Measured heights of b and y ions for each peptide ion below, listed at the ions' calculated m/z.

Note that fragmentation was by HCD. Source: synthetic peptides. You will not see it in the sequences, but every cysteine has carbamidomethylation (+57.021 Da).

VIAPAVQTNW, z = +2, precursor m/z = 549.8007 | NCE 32
(205.097 | 0.47) "y_1+"
(213.160 | 1.00) "b_2+"
(284.197 | 0.22) "b_3+"
(319.140 | 0.25) "y_2+"
(381.250 | 0.05) "b_4+"
(420.188 | 0.06) "y_3+"
(452.287 | 0.22) "b_5+"
(548.246 | 0.09) "y_4+"
(551.355 | 0.17) "b_6+"
(679.414 | 0.08) "b_7+"
(815.405 | 0.22) "y_7+"
(886.442 | 0.09) "y_8+"

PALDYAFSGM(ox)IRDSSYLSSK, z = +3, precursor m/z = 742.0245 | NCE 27
(147.113 | 0.31) "y_1+"
(169.097 | 0.92) "b_2+"
(234.145 | 0.17) "y_2+"
(282.181 | 0.29) "b_3+"
(397.208 | 0.41) "b_4+"
(631.309 | 0.16) "b_6+"
(723.848 | 0.21) "y_13++"
(771.388 | 0.11) "y_7+"
(797.383 | 0.59) "y_14++"
(832.901 | 0.60) "y_15++"
(914.433 | 0.70) "y_16++"
(971.946 | 0.77) "y_17++"
(1028.488 | 1.00) "y_18++"
(1064.007 | 0.62) "y_19++"

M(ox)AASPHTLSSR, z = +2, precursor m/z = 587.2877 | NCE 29
(175.119 | 0.03) "y_1+"
(219.080 | 0.54) "b_2+"
(262.151 | 0.03) "y_2+"
(290.117 | 0.28) "b_3+"
(349.183 | 0.12) "y_3+"
(350.690 | 0.09) "y_6++"
(377.149 | 0.25) "b_4+"
(399.217 | 0.26) "y_7++"
(442.733 | 0.11) "y_8++"
(462.267 | 0.11) "y_4+"
(474.202 | 0.01) "b_5+"
(478.251 | 0.17) "y_9++"
(513.770 | 0.05) "y_10++"
(563.315 | 0.20) "y_5+"
(611.261 | 0.06) "b_6+"
(700.374 | 0.11) "y_6+"
(712.308 | 0.04) "b_7+"
(797.426 | 1.00) "y_7+"
(825.392 | 0.04) "b_8+"
(884.458 | 0.55) "y_8+"
(912.424 | 0.01) "b_9+"
(955.496 | 0.34) "y_9+"
(999.456 | 0.01) "b_10+"
(1026.533 | 0.07) "y_10+"

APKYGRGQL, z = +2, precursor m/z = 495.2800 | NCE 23
(132.102 | 0.01) "y_1+"
(169.097 | 0.14) "b_2+"
(297.192 | 0.13) "b_3+"
(317.182 | 0.01) "y_3+"
(337.193 | 0.01) "b_6++"
(411.235 | 0.98) "y_7++"
(429.733 | 0.13) "b_8++"
(459.761 | 1.00) "y_8++"
(460.255 | 0.49) "b_4+"
(530.305 | 0.19) "y_5+"
(673.378 | 0.01) "b_6+"
(693.368 | 0.44) "y_6+"
(730.399 | 0.01) "b_7+"
(821.463 | 0.24) "y_7+"
(858.458 | 0.01) "b_8+"
(918.516 | 0.02) "y_8+"

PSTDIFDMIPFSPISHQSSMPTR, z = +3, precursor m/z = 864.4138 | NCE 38
(175.119 | 0.14) "y_1+"
(185.092 | 0.31) "b_2+"
(286.140 | 0.08) "b_3+"
(373.219 | 0.20) "y_3+"
(401.167 | 1.00) "b_4+"
(472.224 | 0.09) "y_8++"
(504.260 | 0.09) "y_4+"
(514.251 | 0.14) "b_5+"
(515.740 | 0.11) "y_9++"
(572.282 | 0.03) "y_10++"
(591.292 | 0.10) "y_5+"
(620.809 | 0.24) "y_11++"
(661.319 | 0.07) "b_6+"
(664.325 | 0.16) "y_12++"
(678.324 | 0.30) "y_6+"
(737.859 | 0.03) "y_13++"
(776.346 | 0.18) "b_7+"
(786.385 | 0.26) "y_14++"
(806.383 | 0.32) "y_7+"
(842.927 | 0.02) "y_15++"
(907.387 | 0.08) "b_8+"
(943.441 | 0.22) "y_8+"
(1020.471 | 0.05) "b_9+"
(1030.474 | 0.35) "y_9+"
(1143.557 | 0.08) "y_10+"
(1240.610 | 0.40) "y_11+"
(1327.642 | 0.18) "y_12+"
(1474.711 | 0.08) "y_13+"
(1571.763 | 0.51) "y_14+"

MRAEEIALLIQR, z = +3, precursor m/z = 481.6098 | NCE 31
(175.119 | 0.15) "y_1+"
(208.634 | 0.03) "y_3++"
(265.176 | 0.06) "y_4++"
(288.149 | 0.01) "b_2+"
(303.178 | 0.26) "y_2+"
(309.139 | 0.05) "b_5++"
(321.719 | 0.04) "y_5++"
(365.681 | 0.05) "b_6++"
(401.200 | 0.06) "b_7++"
(416.262 | 0.90) "y_3+"
(457.742 | 0.02) "b_8++"
(488.229 | 0.06) "b_4+"
(529.346 | 1.00) "y_4+"
(617.271 | 0.78) "b_5+"
(642.430 | 0.64) "y_5+"
(713.467 | 0.33) "y_6+"
(730.355 | 0.51) "b_6+"
(801.392 | 0.83) "b_7+"
(826.551 | 0.02) "y_7+"
(914.476 | 0.36) "b_8+"
(1027.560 | 0.07) "b_9+"

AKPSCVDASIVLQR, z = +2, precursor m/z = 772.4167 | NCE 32
(175.119 | 0.12) "y_1+"
(200.139 | 0.14) "b_2+"
(297.192 | 0.01) "b_3+"
(303.178 | 0.07) "y_2+"
(384.224 | 0.01) "b_4+"
(416.262 | 0.13) "y_3+"
(515.330 | 0.16) "y_4+"
(580.808 | 0.03) "y_10++"
(624.324 | 0.01) "y_11++"
(628.414 | 0.10) "y_5+"
(672.851 | 1.00) "y_12++"
(715.446 | 0.30) "y_6+"
(736.898 | 0.15) "y_13++"
(758.350 | 0.02) "b_7+"
(786.483 | 0.45) "y_7+"
(901.510 | 0.77) "y_8+"
(1000.579 | 0.39) "y_9+"
(1029.503 | 0.02) "b_10+"
(1128.572 | 0.01) "b_11+"
(1160.609 | 0.34) "y_10+"
(1247.641 | 0.43) "y_11+"
(1344.694 | 0.72) "y_12+"

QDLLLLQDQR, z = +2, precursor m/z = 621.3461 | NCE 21
(175.119 | 0.05) "y_1+"
(244.093 | 0.21) "b_2+"
(303.178 | 0.10) "y_2+"
(357.177 | 0.40) "b_3+"
(386.719 | 0.02) "y_6++"
(418.204 | 0.26) "y_3+"
(443.261 | 0.06) "y_7++"
(470.261 | 0.34) "b_4+"
(499.803 | 0.05) "y_8++"
(546.263 | 0.65) "y_4+"
(583.345 | 0.26) "b_5+"
(659.347 | 1.00) "y_5+"
(696.429 | 0.13) "b_6+"
(772.431 | 0.83) "y_6+"
(824.488 | 0.04) "b_7+"
(885.515 | 0.33) "y_7+"
(939.515 | 0.03) "b_8+"
(998.599 | 0.18) "y_8+"
(1113.626 | 0.04) "y_9+"

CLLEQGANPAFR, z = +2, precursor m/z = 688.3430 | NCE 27
(175.119 | 0.12) "y_1+"
(274.122 | 1.00) "b_2+"
(322.187 | 0.06) "y_2+"
(387.206 | 0.63) "b_3+"
(430.722 | 0.05) "y_8++"
(490.277 | 0.56) "y_4+"
(495.244 | 0.03) "y_9++"
(516.249 | 0.25) "b_4+"
(551.786 | 0.05) "y_10++"
(604.320 | 0.25) "y_5+"
(608.328 | 0.03) "y_11++"
(644.307 | 0.06) "b_5+"
(675.357 | 0.17) "y_6+"
(732.379 | 0.85) "y_7+"
(772.366 | 0.06) "b_7+"
(860.437 | 0.68) "y_8+"
(886.409 | 0.05) "b_8+"
(989.480 | 0.90) "y_9+"
(1102.564 | 0.68) "y_10+"

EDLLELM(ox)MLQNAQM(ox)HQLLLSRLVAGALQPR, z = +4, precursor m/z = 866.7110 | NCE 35
(175.119 | 0.25) "y_1+"
(245.077 | 1.00) "b_2+"
(272.172 | 0.11) "y_2+"
(358.161 | 0.98) "b_3+"
(471.245 | 0.21) "b_4+"
(584.352 | 0.11) "y_5+"
(600.288 | 0.23) "b_5+"
(640.893 | 0.14) "y_12++"
(641.373 | 0.17) "y_6+"
(697.436 | 0.14) "y_13++"
(706.737 | 0.08) "y_19+++"
(712.410 | 0.15) "y_7+"
(744.751 | 0.07) "y_20+++"
(753.978 | 0.18) "y_14++"
(818.007 | 0.24) "y_15++"
(825.132 | 0.16) "y_22+++"
(868.812 | 0.13) "y_23+++"
(886.536 | 0.31) "y_16++"
(917.824 | 0.15) "y_24+++"
(918.145 | 0.26) "b_23+++"
(955.519 | 0.13) "y_25+++"
(960.054 | 0.11) "y_17++"
(998.533 | 0.08) "y_26+++"
(1024.083 | 0.18) "y_18++"
(1059.602 | 0.18) "y_19++"
(1116.623 | 0.27) "y_20++"
(1180.653 | 0.21) "y_21++"
(1237.195 | 0.09) "y_22++"

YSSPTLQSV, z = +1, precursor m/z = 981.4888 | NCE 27
(118.086 | 0.02) "y_1+"
(333.177 | 0.15) "y_3+"
(446.261 | 0.10) "y_4+"
(536.235 | 0.11) "b_5+"
(644.361 | 1.00) "y_6+"
(649.319 | 0.34) "b_6+"
(731.393 | 0.37) "y_7+"
(777.378 | 0.46) "b_7+"
(818.425 | 0.03) "y_8+"
(864.410 | 0.16) "b_8+"